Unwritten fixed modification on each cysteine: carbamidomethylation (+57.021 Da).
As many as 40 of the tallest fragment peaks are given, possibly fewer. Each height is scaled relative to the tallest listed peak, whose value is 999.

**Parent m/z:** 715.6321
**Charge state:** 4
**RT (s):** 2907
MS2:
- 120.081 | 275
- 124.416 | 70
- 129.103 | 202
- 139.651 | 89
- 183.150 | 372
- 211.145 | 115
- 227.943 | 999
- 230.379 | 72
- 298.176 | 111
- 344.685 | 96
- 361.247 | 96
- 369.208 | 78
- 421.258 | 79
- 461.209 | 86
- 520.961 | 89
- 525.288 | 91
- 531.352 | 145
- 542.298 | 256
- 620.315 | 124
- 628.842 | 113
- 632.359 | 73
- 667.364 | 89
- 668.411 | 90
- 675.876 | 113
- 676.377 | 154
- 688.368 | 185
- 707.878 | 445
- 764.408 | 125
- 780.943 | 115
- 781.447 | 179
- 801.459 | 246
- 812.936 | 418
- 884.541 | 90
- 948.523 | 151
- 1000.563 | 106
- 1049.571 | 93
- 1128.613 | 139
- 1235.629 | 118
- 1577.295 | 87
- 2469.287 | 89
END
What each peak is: imm. F = 120.081 | y1-H2O = 129.103 | b2-NH3 = 211.145 | int. PIS = 298.176 | b6++ = 344.685 | y3 = 361.247 | int. LHGL = 421.258 | int. ALEM[Oxidation] = 461.209 | b9++ = 525.288 | y5 = 531.352 | y15+++ = 542.298 | y11-NH3++ = 620.315 | y11++ = 628.842 | y6 = 668.411 | y13-CH4SO++ = 675.876 | y13-CH4SO++ 13C = 676.377 | b6 = 688.368 | y13++ = 707.878 | y14++ = 764.408 | y15-CH4SO++ = 780.943 | y15-CH4SO++ 13C = 781.447 | b7 = 801.459 | y15++ = 812.936 | b8 = 948.523 | b9 = 1049.571 | y10 = 1128.613 | b11 = 1235.629
Peptide: KVALEM[Oxidation]LFTGEPISAQEAM[Oxidation]LHGLLTK
Assignment confidence: 90%
Elemental formula: C127H211N31O39S2; Explained intensity: 65%; Cleavages seen: 12 of 25; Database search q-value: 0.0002; Measured neutral mass: 2858.499 Da

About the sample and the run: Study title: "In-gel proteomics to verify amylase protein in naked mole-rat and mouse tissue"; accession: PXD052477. Species listed for the study: Mus musculus and Heterocephalus glaber. Conditions of this sample: extract: in-gel tryptic digest. Protein digestion was performed with trypsin. Acquisition: HCD on Orbitrap Exploris 480.